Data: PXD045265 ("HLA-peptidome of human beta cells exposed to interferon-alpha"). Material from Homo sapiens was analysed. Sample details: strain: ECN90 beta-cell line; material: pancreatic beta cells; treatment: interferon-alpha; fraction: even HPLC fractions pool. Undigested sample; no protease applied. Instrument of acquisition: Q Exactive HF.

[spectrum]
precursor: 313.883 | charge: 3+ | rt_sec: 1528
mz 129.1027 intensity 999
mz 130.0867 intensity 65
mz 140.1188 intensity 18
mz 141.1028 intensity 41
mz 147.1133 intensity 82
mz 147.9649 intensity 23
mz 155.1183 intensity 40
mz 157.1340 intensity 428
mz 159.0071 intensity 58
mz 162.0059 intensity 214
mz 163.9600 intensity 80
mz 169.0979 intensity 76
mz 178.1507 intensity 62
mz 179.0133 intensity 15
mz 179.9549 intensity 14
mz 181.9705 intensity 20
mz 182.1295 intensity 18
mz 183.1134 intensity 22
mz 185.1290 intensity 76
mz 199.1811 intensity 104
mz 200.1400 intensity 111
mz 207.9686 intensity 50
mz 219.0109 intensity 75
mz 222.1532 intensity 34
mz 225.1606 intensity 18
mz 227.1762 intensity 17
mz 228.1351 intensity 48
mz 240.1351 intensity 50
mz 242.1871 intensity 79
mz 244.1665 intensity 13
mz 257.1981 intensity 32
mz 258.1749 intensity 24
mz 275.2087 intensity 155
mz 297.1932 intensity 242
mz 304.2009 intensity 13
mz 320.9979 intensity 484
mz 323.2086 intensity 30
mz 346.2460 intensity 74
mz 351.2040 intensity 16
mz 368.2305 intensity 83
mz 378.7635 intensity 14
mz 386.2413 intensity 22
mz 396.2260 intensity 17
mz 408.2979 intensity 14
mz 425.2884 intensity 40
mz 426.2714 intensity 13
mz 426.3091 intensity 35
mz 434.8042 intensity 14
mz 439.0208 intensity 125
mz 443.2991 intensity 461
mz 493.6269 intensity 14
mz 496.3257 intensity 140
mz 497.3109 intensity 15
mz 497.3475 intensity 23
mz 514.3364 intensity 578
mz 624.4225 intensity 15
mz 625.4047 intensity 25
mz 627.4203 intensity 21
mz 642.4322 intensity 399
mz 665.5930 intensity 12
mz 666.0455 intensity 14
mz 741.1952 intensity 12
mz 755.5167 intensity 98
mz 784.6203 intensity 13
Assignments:
y1: 147.11
y2: 275.21
y3: 346.25
y4: 443.30
y4++: 222.15
y5: 514.34
y6: 642.43
y7: 755.52
y8++: 434.80
b2: 185.13
b4: 426.31
b5: 497.35
y1-H2O: 129.10
y1-NH3: 130.09
y2-H2O: 257.20
y4-H2O: 425.29
y4-NH3: 426.27
y5-NH3: 497.31
y6-NH3: 625.40
b4-H2O: 408.30
a2: 157.13
internal AP-CO: 141.10
internal AP: 169.10
internal LL-CO: 199.18
internal KA: 200.14
internal LL: 227.18
internal APA: 240.14
internal LK: 242.19
internal KAP: 297.19
internal KAPA: 368.23
Assignment: ALLKAPAKK [0.99]
Formula: C44H82N12O10
Matched intensity: 72%
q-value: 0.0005
Organism: Homo sapiens
Measured neutral mass: 938.627 Da
Order not shown by the fragments: none